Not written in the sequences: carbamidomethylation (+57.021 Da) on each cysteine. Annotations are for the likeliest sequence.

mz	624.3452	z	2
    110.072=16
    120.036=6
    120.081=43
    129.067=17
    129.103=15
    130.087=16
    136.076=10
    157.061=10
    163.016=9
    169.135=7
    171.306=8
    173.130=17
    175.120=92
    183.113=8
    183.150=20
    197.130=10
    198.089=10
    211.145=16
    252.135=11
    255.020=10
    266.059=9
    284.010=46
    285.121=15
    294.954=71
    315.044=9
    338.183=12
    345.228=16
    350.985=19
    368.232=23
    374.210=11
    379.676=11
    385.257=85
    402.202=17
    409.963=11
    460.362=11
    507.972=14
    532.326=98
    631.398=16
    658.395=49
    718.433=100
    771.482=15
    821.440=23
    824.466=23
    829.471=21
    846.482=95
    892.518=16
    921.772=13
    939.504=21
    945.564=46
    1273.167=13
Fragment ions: y1 +R (175.120) | y3 +PL (385.257) | y4 +F (532.326) | y5 +V (631.398) | y6 +S (718.433) | y7 +Q (846.482) | y8 +V (945.564) | b4 (402.202) | y3-NH3 (368.232) | y7-NH3 (829.471) | b2-H2O (157.061) | b3-H2O (285.121) | int PL-CO (183.150) | int PL (211.145) | imm(F) (120.081)
Peptide: SSQVQSVFPLR [99%]
Molecular formula: C55H90N16O17; Calculated mass: 1246.6670 Da; Bonds covered: 7 of 10; Protein: Matrilin-4 (MATN4, O95460); Protein's organism: Homo sapiens; Precursor neutral mass: 1246.676 Da; Stretches of unproven order: S1-Q3, P9-L10

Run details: The material is from Homo sapiens. Fragmentation technique: HCD.